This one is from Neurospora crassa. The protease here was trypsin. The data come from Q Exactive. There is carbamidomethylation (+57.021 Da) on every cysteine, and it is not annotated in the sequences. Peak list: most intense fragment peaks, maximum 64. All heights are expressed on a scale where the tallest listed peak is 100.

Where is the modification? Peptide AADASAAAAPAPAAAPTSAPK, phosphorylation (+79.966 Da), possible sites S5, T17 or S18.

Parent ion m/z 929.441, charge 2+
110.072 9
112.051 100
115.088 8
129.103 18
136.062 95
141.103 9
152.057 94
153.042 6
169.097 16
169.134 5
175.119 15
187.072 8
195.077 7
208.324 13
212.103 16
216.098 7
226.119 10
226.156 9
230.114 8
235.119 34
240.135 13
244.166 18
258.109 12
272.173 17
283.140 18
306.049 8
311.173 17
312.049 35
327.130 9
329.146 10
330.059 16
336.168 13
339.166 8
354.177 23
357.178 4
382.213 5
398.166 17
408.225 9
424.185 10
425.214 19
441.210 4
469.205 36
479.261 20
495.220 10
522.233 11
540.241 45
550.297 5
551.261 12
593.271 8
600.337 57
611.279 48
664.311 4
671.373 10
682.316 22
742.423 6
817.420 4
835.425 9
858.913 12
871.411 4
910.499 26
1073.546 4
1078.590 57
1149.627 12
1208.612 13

ion(s): y6 at 600.337, y10 at 910.499 and y12 at 1078.590 | fits: S5 | does not fit: T17. The fragment evidence, y6 at 600.337, y10 at 910.499 and y12 at 1078.590, agrees with S5 but not with S18. The site turns out to be S5: AADAS[+79.9663]AAAAPAPAAAPTSAPK.

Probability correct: 99%
Matched peaks: 115.088 is a2, 129.103 is y1-H2O, 226.156 is y2-H2O, 230.114 is a3, 240.135 is internal AAP, 244.166 is y2, 258.109 is b3, 311.173 is internal AAAP, 329.146 is b4, 357.178 is internal APTS, 398.166 is b5-H3PO4, 408.225 is internal PAPAA, 469.205 is b6-H3PO4, 479.261 is internal PAPAAA, 540.241 is b7-H3PO4, 600.337 is y6, 611.279 is b8-H3PO4, 671.373 is y7, 682.316 is b9-H3PO4, 910.499 is y10, 1078.590 is y12, 1149.627 is y13